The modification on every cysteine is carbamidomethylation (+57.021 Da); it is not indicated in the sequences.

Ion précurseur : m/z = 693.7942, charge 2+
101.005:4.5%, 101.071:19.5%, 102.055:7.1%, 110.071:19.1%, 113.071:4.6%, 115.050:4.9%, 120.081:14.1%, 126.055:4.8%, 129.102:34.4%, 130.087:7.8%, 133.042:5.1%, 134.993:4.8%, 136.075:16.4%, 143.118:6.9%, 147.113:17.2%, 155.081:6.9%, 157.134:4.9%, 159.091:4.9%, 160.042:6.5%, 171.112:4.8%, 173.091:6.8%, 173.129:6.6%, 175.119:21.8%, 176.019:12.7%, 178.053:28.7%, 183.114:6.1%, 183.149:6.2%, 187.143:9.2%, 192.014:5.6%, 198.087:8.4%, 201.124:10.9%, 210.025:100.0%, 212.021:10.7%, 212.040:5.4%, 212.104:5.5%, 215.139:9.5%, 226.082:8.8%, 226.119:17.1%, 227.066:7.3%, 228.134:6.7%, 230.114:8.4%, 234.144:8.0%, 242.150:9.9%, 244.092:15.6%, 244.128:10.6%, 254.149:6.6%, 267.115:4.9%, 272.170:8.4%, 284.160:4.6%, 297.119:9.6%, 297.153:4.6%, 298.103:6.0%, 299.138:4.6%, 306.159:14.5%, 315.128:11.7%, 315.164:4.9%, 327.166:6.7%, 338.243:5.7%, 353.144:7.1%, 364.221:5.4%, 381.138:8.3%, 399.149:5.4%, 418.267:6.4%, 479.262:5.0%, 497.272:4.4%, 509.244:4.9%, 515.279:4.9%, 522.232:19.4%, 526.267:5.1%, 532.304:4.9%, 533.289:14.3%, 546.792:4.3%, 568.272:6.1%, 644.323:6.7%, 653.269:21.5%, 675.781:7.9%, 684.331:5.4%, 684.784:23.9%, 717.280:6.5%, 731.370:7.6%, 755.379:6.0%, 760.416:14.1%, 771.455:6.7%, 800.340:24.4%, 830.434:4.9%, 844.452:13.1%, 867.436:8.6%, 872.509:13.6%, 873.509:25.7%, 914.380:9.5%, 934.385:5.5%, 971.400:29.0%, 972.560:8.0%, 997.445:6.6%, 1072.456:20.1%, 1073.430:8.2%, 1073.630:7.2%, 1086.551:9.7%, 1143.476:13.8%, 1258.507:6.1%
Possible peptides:
1) QDATGNFMSEMR: 0.99
Calculated monoisotopic mass: 1385.5704 Da | Bond coverage: 10 of 11 | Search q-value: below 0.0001 | Order not fixed by the main ion series: S9-E10
Fragment assignments: 101.071 [a1], 102.055 [Imm-E], 120.081 [Imm-F], 175.119 [y1], 212.104 [internal-ATG-18], 226.082 [b2-18], 227.066 [b2-17], 230.114 [internal-ATG], 244.092 [b2], 297.119 [b3-18], 298.103 [b3-17], 306.159 [y2], 315.128 [b3], 399.149 [b4-17], 522.232 [y4], 653.269 [y5], 684.784 [precursor-18^2], 717.280 [b7-17], 800.340 [y6], 914.380 [y7], 971.400 [y8], 1072.456 [y9], 1143.476 [y10], 1258.507 [y11]

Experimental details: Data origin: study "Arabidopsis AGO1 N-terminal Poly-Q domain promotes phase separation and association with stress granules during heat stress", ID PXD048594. Sample organism: Arabidopsis thaliana. The proteins were cleaved with trypsin. MS used: Q Exactive Plus.